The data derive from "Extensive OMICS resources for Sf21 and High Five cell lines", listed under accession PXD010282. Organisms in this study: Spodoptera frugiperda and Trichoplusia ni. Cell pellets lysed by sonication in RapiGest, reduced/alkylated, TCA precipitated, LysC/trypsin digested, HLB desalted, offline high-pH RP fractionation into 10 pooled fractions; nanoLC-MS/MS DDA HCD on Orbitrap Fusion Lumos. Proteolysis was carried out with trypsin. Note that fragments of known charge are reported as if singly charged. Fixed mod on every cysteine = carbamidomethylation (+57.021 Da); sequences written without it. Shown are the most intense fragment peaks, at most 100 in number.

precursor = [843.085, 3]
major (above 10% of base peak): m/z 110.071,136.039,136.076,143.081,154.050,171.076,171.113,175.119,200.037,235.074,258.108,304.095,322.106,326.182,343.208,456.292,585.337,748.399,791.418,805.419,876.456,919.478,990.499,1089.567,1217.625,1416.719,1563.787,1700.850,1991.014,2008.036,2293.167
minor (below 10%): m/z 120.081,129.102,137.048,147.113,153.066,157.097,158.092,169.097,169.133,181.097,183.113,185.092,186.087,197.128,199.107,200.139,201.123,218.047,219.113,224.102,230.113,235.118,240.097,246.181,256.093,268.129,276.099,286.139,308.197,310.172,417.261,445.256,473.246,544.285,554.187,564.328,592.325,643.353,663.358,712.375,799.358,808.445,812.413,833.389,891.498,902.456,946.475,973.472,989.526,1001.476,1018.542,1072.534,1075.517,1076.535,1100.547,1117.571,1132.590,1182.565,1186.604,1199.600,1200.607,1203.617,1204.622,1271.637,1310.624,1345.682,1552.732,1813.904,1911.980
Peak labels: y1 = 175.119 | y3 = 343.208 | y4 = 456.292 | y5 = 585.337 | y6 = 748.399 | y7 = 805.419 | y8 = 876.456 | y9 = 990.499 | y10 = 1089.567 | y11 = 1217.625 | y12 = 1345.682 | y13 = 1416.719 | y14 = 1563.787 | y15 = 1700.850 | y18 = 2008.036 | y21 = 2293.167 | b2 = 235.074 | b3 = 322.106 | b11 = 1182.565 | b12 = 1310.624 | y1-17 = 158.092 | y3-17 = 326.182 | y9-17 = 973.472 | y10-17 = 1072.534 | y11-17 = 1200.607 | y18-17 = 1991.014 | b2-64 = 171.076 | b3-64 = 258.108 | b3-18 = 304.095 | SP-28 internal = 157.097 | PA internal = 169.097 | PT-28 internal = 171.113 | PT-18 internal = 181.097 | SP internal = 185.092 | NA internal = 186.087 | PT internal = 199.107 | FA internal = 219.113 | SPT-18 internal = 268.129 | SPT internal = 286.139 | PPL internal = 308.197 | PPLH internal = 445.256 | PPLHF internal = 592.325 | PTPPLH internal = 643.353 | PPLHFA internal = 663.358 | immonium H = 110.071 | immonium F = 120.081 | immonium Y = 136.076
Peptide candidates:
* SM(+15.99)SPTPPLHFAQQVNAGYEIPAR, very high
Mods: oxidation on M2
Elemental formula: C112H171N31O34S
Theoretical neutral mass: 2526.2325 Da
Share of listed intensity explained: 70%
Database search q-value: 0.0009
Order not shown by the fragments: S1-M2, P4-T5, P6-L8, P21-A22